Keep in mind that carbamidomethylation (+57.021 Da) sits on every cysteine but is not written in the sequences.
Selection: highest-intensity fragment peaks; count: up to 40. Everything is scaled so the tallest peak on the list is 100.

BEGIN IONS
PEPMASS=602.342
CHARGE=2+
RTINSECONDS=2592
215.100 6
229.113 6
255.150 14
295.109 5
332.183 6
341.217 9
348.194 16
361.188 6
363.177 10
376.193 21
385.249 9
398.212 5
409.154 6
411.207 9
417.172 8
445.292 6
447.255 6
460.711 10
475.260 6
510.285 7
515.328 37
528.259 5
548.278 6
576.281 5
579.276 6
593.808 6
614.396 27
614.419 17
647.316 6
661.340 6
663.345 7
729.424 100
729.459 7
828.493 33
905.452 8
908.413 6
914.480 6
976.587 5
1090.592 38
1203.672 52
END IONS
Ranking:
  IN(+0.98)FVDVAGLVR, probability 0.99
PTMs: deamidation on N2; Calculated monoisotopic mass: 1202.6659 Da; Bonds covered: 5 of 10; Neutral mass: 1202.669 Da; Order not shown by the fragments: N2-F3, A7-R11
Fragment matches: {"int. VD": 215.100, "int. VAGL": 341.217, "a(3)": 348.194, "b(3)": 376.193, "b(4)": 475.260, "y(5)": 515.328, "y(6)": 614.396, "y(7)": 729.424, "y(8)": 828.493, "y(10)": 1090.592, "parent": 1203.672}

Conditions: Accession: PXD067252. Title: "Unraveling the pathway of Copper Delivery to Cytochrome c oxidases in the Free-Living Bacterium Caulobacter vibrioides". The biological material was derived from Caulobacter vibrioides NA1000. Washed cell pellets lysed by pressure disruption with 0.01% SDS; FASP with DTT/iodoacetamide and overnight trypsin digestion; nanoElute C18 25 cm nano-LC coupled to timsTOF Pro, DDA-PASEF, Mascot search. The sample: strain: NA1000; material: whole cells. Enzyme: trypsin. The measurements were made on timsTOF Pro.